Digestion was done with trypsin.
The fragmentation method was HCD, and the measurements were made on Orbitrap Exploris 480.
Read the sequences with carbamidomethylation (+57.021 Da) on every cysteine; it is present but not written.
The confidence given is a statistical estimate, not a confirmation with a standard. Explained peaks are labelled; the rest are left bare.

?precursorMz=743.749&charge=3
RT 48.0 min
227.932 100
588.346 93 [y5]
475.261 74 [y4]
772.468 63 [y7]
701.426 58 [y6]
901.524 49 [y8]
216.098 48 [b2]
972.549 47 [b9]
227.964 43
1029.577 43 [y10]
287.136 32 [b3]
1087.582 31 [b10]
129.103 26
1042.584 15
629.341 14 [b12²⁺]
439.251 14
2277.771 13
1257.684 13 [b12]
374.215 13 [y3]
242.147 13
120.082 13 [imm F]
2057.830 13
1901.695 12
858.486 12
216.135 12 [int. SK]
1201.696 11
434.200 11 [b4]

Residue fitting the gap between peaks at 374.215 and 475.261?
gap=101.046; residue=threonine (T); residue mass=101.048

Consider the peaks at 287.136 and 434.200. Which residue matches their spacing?
Delta = 147.064; match: phenylalanine (F) (residue mass 147.068).

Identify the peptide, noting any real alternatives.
#1 SQAFSKPILDLGAEALITQAR, confident

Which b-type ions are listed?
b2, b3, b4, b9, b10 and b12.

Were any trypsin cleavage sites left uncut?
No, none.

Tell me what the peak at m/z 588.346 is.
Peak at m/z 588.346, assigned y5: the last 5 residues (ITQAR), charge 1+.